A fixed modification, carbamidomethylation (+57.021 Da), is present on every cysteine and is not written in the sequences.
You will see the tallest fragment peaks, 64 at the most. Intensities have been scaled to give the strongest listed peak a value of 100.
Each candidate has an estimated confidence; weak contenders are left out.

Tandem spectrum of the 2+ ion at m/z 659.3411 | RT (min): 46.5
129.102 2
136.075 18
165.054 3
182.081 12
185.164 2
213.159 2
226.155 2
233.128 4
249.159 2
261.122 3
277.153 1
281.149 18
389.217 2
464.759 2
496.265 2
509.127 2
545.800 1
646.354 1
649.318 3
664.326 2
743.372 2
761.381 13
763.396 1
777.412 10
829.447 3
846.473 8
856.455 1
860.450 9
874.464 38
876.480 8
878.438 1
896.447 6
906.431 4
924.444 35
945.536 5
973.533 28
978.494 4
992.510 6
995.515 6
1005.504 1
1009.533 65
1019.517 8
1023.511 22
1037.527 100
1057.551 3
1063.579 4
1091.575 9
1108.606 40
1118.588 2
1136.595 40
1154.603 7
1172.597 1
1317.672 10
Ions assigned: 182.081 -> y1 +Y, 281.149 -> y2 +V, 1057.551 -> y8, 1154.603 -> y9 +P, 261.122 -> b2 +YP, 389.217 -> b3 +K, 646.354 -> b5 +KE, 761.381 -> b6 +D, 924.444 -> b7 +Y, 1037.527 -> b8 +I, 1136.595 -> b9 +V, 743.372 -> b6-H2O, 906.431 -> b7-H2O, 1019.517 -> b8-H2O, 1118.588 -> b9-H2O, 233.128 -> a2, 896.447 -> a7, 1009.533 -> a8, 1108.606 -> a9, 1317.672 -> p, 185.164 -> IV-CO internal, 213.159 -> IV internal, 226.155 -> PK internal, 249.159 -> YI-CO internal, 277.153 -> YI internal, 136.075 -> immonium Y
Putative peptide: YPKKEDYIVY
Chance of being right: 99%
Mass error: +1.8 ppm
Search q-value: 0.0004
From protein: Urokinase-type plasminogen activator (PLAU, P00749)
Position in protein: 229-238
Precursor neutral mass: 1316.668 Da

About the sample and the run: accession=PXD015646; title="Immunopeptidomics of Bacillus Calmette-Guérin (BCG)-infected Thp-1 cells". The peptides were analyzed without enzymatic digestion. Which instrument? Orbitrap Fusion Lumos.